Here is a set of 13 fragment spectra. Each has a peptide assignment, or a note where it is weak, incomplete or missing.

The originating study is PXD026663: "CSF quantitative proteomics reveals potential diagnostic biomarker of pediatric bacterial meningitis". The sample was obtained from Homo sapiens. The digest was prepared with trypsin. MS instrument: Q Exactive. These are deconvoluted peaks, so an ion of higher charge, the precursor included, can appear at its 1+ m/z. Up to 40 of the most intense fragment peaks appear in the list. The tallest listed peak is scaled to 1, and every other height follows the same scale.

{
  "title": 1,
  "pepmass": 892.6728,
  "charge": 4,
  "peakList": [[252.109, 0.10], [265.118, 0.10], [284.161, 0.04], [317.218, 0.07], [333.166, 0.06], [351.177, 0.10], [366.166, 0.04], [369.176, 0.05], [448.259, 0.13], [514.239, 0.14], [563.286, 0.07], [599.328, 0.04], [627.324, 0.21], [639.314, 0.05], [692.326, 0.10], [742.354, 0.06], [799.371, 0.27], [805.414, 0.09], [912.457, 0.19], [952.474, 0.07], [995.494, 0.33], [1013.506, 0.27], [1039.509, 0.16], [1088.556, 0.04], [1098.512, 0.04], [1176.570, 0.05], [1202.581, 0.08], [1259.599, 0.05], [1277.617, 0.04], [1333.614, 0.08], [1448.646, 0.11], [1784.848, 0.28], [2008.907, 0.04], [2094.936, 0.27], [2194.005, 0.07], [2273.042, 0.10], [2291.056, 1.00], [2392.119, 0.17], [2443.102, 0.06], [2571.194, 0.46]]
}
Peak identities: 317.218 (y3 +GLK); 448.259 (y4 +M); 563.286 (y5 +D); 692.326 (y6 +E); 805.414 (y7 +L); 952.474 (y8 +F); 1039.509 (y9 +S); 1202.581 (y10 +Y); 1333.614 (y11 +M); 1448.646 (y12 +D); 2094.936 (y18); 2194.005 (y19 +V); 2291.056 (y20 +P); 2392.119 (y21 +T); 252.109 (b2 +HN); 351.177 (b3 +V); 514.239 (b4 +Y); 627.324 (b5 +I); 742.354 (b6 +N(+0.98)); 799.371 (b7 +G); 912.457 (b8 +I); 1013.506 (b9 +T); 1176.570 (b10 +Y); 1277.617 (b11 +T); 639.314 (b11^2+); 2273.042 (y20-H2O); 333.166 (b3-H2O); 995.494 (b9-H2O); 1259.599 (b11-H2O); 599.328 (a5); 265.118 (int. TY); 284.161 (int. PVS); 366.166 (int. TYT)
Matches:
1) HNVYIN(+0.98)GITYTPVSSTNEKDMYSFLEDMGLK | secure

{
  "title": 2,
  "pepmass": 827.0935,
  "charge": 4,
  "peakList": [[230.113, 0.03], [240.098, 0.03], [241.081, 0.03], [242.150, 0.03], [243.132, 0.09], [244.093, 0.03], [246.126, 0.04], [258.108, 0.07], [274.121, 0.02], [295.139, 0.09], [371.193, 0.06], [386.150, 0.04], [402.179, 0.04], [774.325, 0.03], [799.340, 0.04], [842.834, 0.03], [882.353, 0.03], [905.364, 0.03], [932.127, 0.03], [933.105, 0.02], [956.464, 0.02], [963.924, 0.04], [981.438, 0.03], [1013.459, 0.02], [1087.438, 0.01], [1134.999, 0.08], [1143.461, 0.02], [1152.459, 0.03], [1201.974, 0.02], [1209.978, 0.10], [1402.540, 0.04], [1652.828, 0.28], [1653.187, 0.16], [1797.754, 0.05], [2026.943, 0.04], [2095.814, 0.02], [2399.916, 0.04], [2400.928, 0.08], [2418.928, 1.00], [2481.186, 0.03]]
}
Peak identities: 799.340 (b7); 1087.438 (b9 +C(+57.02)Q); 842.834 (b14^2+); 1797.754 (b15 +I); 1152.459 (b19^2+); 2418.928 (b20 +D); 1209.978 (b20^2+); 1402.540 (b23^2+ +PQC(+57.02)); 243.132 (y2-H2O); 371.193 (y3-H2O); 1143.461 (b19-H2O^2+); 2400.928 (b20-H2O); 1653.187 (precursor^2+); 230.113 (int. QE-CO); 240.098 (int. QE-H2O); 242.150 (int. LQ); 246.126 (int. LC(+57.02)-CO); 258.108 (int. QE); 274.121 (int. LC(+57.02)); 386.150 (int. PQC(+57.02)); 402.179 (int. LC(+57.02)Q)
Matches:
1) HGTEC(+57.02)TLC(+57.02)QC(+57.02)KN(+0.98)GHIC(+57.02)C(+57.02)SVDPQC(+57.02)LQEL | probable

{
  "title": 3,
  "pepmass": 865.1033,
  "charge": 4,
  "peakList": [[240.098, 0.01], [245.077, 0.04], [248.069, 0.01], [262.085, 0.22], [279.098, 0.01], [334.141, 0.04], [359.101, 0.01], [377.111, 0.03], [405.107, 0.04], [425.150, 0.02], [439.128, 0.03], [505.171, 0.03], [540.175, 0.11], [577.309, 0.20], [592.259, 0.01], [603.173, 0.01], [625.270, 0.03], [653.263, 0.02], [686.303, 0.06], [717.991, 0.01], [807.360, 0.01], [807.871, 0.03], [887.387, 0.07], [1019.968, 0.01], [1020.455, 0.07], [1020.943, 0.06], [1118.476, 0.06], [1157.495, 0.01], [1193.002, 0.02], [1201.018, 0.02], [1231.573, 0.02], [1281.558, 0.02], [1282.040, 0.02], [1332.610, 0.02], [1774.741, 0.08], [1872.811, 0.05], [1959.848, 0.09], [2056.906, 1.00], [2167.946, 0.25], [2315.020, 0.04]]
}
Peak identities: 577.309 (y5); 1118.476 (y9); 1231.573 (y10 +I); 1332.610 (y11 +T); 807.360 (y14^2+ +GSH); 887.387 (y15^2+ +C(+57.02)); 1872.811 (y16 +V); 1959.848 (y17 +S); 2056.906 (y18 +P); 686.303 (y18^3+); 1157.495 (y20^2+ +EQ); 1201.018 (y21^2+ +S); 262.085 (b2 +TC(+57.02)); 425.150 (b3 +Y); 540.175 (b4 +D); 653.263 (b5 +I); 1019.968 (y18-H2O^2+); 1020.455 (y18-NH3^2+); 2167.946 (y19-NH3); 245.077 (int. DE); 248.069 (int. C(+57.02)S); 279.098 (int. YD); 359.101 (int. EC(+57.02)S-H2O); 377.111 (int. EC(+57.02)S); 405.107 (int. DEC(+57.02)); 439.128 (int. C(+57.02)YD); 505.171 (int. C(+57.02)SEQ)
Matches:
1) TC(+57.02)YDIDEC(+57.02)SEQPSVC(+57.02)GSHTIC(+57.02)NNH(+15.99)PGTFR | uncertain
2) TC(+57.02)YDIDEC(+57.02)SEQPSVC(+57.02)GSHTIC(+57.02)NNHP(+15.99)GTFR | outside chance
Too few site-determining ions to place the modification firmly.

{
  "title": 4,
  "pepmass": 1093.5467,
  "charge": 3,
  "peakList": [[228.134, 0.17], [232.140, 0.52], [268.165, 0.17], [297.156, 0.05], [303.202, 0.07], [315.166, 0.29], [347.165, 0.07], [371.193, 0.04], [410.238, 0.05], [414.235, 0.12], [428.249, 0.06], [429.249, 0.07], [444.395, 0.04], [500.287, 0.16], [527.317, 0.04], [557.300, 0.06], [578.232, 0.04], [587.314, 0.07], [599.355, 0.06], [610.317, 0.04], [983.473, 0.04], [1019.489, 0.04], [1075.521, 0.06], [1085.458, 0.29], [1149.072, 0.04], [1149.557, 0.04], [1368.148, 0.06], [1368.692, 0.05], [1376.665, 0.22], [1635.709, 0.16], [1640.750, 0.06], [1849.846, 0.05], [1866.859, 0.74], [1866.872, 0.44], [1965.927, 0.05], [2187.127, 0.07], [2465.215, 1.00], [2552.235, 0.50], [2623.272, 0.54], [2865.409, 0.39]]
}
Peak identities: 232.140 (y2 +GR); 347.165 (y3 +N(+0.98)); 578.232 (y5 +C(+57.02)A); 1085.458 (y9); 1866.859 (y16); 1965.927 (y17 +V); 983.473 (y17^2+); 1075.521 (y19^2+ +LA); 1149.072 (y20^2+ +F); 2465.215 (y22 +PA); 2552.235 (y23 +S); 2623.272 (y24 +A); 1376.665 (y25^2+ +E); 2865.409 (y26 +L); 414.235 (b4); 527.317 (b5 +L); 1849.846 (y16-NH3); 1368.148 (y25-NH3^2+); 268.165 (b3-H2O); 228.134 (int. VQ); 297.156 (int. QAP); 315.166 (int. SVQ); 371.193 (int. QLE); 428.249 (int. SVQL); 429.249 (int. PAFL); 500.287 (int. PAFLA); 599.355 (int. PAFLAV)
Matches:
1) VSVQLEASPAFLAVPVEKEQAPHC(+57.02)IC(+57.02)AN(+0.98)GR | probable

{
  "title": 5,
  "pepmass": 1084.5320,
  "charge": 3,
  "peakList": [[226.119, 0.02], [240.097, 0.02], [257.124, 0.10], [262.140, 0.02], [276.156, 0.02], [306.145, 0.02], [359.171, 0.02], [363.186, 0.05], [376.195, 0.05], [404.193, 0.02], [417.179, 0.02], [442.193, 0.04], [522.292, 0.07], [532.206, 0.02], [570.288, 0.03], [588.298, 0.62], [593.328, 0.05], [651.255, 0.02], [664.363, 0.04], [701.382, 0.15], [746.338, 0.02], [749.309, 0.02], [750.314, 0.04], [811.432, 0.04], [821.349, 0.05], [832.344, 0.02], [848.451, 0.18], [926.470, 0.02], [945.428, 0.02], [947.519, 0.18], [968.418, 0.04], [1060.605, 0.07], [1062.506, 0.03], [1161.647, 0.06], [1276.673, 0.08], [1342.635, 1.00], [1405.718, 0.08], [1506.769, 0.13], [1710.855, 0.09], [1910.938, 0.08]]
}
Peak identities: 588.298 (y4); 701.382 (y5 +L); 1062.506 (b9)
Matches:
1) FWLEQGVDSSVFEALPKASEQ(+0.98)AELPRC(+57.02)R isolated at M+1 | outside chance
2) FWLEQ(+0.98)GVDSSVFEALPKASEQAELPRC(+57.02)R isolated at M+1 | outside chance

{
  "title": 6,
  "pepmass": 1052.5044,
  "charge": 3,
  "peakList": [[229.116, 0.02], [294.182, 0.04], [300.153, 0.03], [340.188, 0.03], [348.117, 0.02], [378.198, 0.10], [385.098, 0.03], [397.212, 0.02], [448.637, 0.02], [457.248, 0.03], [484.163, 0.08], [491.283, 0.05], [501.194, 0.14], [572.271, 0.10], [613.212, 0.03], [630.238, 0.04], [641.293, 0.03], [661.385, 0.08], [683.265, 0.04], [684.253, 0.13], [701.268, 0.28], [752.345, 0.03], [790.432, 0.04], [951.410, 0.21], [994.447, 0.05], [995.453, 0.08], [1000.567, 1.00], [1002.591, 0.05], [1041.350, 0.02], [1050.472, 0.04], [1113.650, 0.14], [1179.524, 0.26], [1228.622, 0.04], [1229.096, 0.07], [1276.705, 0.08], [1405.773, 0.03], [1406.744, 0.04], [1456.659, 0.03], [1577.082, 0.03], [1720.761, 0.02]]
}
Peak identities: 378.198 (y4); 491.283 (y5 +L); 661.385 (y7 +GL); 790.432 (y8 +E); 1000.567 (y10 +PI); 1113.650 (y11 +L); 1276.705 (y12 +Y); 501.194 (b5); 630.238 (b6 +E); 701.268 (b7 +A); 994.447 (b10 +PPV); 385.098 (b4-NH3); 484.163 (b5-NH3); 613.212 (b6-NH3); 683.265 (b7-H2O); 684.253 (b7-NH3); 229.116 (int. VE); 294.182 (int. PPV); 300.153 (int. VEA); 340.188 (int. PIE); 457.248 (int. PPVY); 572.271 (int. PPVYD)
Matches:
1) N(+0.98)GDNVEAPPVYDSYEVEYLPIEGLLSSGK | uncertain
2) NGDN(+0.98)VEAPPVYDSYEVEYLPIEGLLSSGK | outside chance
Too few site-determining ions to place the modification firmly.

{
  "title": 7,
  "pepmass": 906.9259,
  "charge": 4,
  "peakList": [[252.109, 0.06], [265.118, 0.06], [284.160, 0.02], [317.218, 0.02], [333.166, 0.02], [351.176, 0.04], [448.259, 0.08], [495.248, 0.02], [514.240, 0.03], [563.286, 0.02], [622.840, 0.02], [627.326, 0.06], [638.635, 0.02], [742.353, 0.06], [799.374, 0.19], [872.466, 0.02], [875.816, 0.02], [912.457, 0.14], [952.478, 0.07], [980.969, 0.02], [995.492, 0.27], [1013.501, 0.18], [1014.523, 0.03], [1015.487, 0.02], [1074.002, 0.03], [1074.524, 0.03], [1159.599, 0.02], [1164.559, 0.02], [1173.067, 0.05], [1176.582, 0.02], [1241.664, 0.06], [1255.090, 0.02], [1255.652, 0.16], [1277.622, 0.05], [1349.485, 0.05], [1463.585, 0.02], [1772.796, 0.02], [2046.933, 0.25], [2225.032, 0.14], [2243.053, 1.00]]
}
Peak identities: -
Matches: no confident match

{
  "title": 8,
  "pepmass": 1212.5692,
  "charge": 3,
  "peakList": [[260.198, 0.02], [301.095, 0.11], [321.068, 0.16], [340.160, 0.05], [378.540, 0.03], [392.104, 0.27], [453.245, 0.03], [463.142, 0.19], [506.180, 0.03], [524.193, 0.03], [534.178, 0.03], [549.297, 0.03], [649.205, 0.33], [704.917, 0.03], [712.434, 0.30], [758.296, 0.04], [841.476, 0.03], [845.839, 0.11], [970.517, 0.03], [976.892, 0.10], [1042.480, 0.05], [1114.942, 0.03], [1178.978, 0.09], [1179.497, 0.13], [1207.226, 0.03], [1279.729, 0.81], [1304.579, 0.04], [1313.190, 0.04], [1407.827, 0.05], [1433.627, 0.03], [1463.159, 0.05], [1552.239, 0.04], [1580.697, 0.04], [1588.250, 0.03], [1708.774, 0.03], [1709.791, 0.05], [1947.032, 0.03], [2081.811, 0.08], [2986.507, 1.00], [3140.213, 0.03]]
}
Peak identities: 260.198 (y2 +IK); 712.434 (y6); 841.476 (y7 +E); 970.517 (y8 +E); 1279.729 (y11 +PLV); 1407.827 (y12 +K); 321.068 (b2 +C(+57.02)C(+57.02)); 392.104 (b3 +A); 463.142 (b4 +A); 534.178 (b5 +A); 649.205 (b6 +D); 845.839 (b14^2+); 976.892 (b16^2+ +FD); 2081.811 (b17 +E); 1114.942 (b18^2+ +F); 506.180 (a5); 340.160 (int. PQN); 453.245 (int. PQNL)
Matches:
1) C(+57.02)C(+57.02)AAADPH(+57.02)EC(+57.02)YAKVFDEFKPLVEEPQNLIK | outside chance
2) C(+57.02)C(+57.02)AAADPHEC(+57.02)YAK(+57.02)VFDEFKPLVEEPQNLIK | outside chance
3) C(+57.02)C(+57.02)AAADPHE(+57.02)C(+57.02)YAKVFDEFKPLVEEPQNLIK | outside chance
Too few site-determining ions to place the modification firmly.

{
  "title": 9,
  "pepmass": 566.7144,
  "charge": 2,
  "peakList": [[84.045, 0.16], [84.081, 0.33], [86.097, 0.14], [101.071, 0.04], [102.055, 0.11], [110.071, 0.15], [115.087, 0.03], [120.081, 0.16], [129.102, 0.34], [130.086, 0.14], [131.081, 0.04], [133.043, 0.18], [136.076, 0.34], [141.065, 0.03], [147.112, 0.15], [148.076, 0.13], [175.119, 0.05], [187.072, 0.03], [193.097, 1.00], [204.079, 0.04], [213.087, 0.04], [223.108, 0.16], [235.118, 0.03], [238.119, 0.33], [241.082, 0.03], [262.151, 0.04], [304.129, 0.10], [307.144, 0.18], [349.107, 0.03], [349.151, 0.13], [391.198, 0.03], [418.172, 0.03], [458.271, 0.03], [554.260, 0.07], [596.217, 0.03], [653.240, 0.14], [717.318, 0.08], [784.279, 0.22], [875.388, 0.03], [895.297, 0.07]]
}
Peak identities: -
Matches: not identified

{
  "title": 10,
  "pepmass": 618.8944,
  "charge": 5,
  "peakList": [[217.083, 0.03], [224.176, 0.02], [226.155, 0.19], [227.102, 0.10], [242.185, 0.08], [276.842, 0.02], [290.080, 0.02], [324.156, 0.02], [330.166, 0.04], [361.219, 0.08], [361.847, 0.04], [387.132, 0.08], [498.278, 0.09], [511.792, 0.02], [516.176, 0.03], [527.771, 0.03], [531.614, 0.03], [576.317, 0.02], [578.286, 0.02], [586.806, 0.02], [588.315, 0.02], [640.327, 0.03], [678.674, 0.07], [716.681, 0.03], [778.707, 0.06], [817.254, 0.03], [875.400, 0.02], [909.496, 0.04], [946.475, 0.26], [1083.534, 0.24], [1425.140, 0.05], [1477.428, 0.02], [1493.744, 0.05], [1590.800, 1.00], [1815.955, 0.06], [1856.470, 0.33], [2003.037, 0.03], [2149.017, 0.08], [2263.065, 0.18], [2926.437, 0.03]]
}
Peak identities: 361.219 (y3 +SVR); 498.278 (y4 +H); 946.475 (y8); 1083.534 (y9 +H); 361.847 (y9^3+); 1493.744 (y13); 1590.800 (y14 +P); 1815.955 (y16 +PK); 716.681 (y19^3+ +DGC(+57.02)); 2263.065 (y20 +D); 778.707 (y21^3+ +A); 1425.140 (y25^2+); 242.185 (b2 +KL); 224.176 (b2-H2O); 226.155 (int. PK); 227.102 (int. PE); 290.080 (int. EC(+57.02)); 324.156 (int. PPE); 387.132 (int. PEC(+57.02)); 516.176 (int. PEC(+57.02)E)
Matches:
1) KLPEC(+57.02)EADDGC(+57.02)PKPPEIAHGYVEHSVR | probable

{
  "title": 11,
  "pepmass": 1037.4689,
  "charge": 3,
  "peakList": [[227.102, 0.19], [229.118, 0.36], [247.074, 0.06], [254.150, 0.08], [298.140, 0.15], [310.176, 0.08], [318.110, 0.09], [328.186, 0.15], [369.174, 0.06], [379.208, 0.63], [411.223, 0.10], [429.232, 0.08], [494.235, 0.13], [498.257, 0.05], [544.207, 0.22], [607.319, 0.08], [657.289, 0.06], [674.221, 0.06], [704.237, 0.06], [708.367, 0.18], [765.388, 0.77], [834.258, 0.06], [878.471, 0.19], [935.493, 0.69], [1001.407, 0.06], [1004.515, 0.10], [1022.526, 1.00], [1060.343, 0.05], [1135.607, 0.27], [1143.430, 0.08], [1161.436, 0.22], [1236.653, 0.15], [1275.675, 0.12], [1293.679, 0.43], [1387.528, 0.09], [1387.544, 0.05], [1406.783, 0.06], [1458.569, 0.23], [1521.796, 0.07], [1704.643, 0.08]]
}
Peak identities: 379.208 (y3 +GFR); 494.235 (y4 +D); 607.319 (y5 +L); 708.367 (y6 +T); 765.388 (y7 +G); 878.471 (y8 +I); 935.493 (y9 +G); 1022.526 (y10 +S); 1135.607 (y11 +L); 1236.653 (y12 +T); 1293.679 (y13 +G); 1521.796 (y15 +DL); 229.118 (b2 +EV); 328.186 (b3 +V); 429.232 (b4 +T); 1001.407 (b10); 1161.436 (b11 +C(+57.02)); 1387.528 (b13 +PE); 1458.569 (b14 +A); 1704.643 (b16 +MD); 1004.515 (y10-H2O); 1275.675 (y13-H2O); 310.176 (b3-H2O); 411.223 (b4-H2O); 498.257 (b5-H2O); 1143.430 (b11-H2O); 227.102 (int. PE); 247.074 (int. MD); 298.140 (int. PEA); 318.110 (int. AMD); 544.207 (int. PEAMD); 657.289 (int. PEAMDL)
Matches:
1) EVVTSEDGSD(-18.01)C(+57.02)PEAMDLGTLSGIGTLDGFR | outside chance
2) EVVTSED(-18.01)GSDC(+57.02)PEAMDLGTLSGIGTLDGFR | outside chance
3) EVVTSE(-18.01)DGSDC(+57.02)PEAMDLGTLSGIGTLDGFR | outside chance
4) EVVTSEDGS(-18.01)DC(+57.02)PEAMDLGTLSGIGTLDGFR | outside chance
Too few site-determining ions to place the modification firmly.

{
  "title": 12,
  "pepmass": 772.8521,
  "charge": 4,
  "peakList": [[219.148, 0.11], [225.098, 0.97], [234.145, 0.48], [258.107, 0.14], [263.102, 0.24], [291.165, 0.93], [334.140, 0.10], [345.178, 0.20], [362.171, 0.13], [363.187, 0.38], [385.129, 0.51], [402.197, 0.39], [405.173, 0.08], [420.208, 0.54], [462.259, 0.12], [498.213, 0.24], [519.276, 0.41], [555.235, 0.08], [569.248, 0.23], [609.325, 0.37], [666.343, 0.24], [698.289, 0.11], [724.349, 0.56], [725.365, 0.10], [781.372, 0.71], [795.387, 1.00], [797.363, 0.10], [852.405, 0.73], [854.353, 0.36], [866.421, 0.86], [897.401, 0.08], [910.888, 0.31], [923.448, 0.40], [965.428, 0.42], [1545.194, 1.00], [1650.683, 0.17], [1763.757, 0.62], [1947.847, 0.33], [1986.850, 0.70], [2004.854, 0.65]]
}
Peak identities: -
Matches: no confident match

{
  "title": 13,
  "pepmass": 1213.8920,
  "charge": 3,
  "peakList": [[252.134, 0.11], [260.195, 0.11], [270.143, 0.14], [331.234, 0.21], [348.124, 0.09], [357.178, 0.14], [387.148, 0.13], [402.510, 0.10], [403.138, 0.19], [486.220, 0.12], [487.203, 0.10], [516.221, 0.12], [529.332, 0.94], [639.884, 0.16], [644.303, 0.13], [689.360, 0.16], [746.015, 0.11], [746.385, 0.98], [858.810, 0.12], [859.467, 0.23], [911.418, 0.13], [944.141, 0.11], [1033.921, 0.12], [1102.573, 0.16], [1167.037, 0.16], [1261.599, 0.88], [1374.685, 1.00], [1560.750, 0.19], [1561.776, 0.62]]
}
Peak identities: 260.195 (y2 +IK); 331.234 (y3 +A); 529.332 (y5 +PT); 689.360 (y6 +C(+57.02)); 746.385 (y7 +G); 859.467 (y8 +L); 1261.599 (y11 +C(+57.02)NQ); 1374.685 (y12 +I); 357.178 (b3 +VQE); 486.220 (b4 +E); 911.418 (b8-H2O); 252.134 (int. PTA-H2O); 270.143 (int. PTA); 348.124 (int. SME); 387.148 (int. QEE); 403.138 (int. C(+57.02)NQ); 516.221 (int. IC(+57.02)NQ)
Matches:
1) VQEEWGTVC(+57.02)NNGWSMEAVSVIC(+57.02)NQLGC(+57.02)PTAIK isolated at M+2 | probable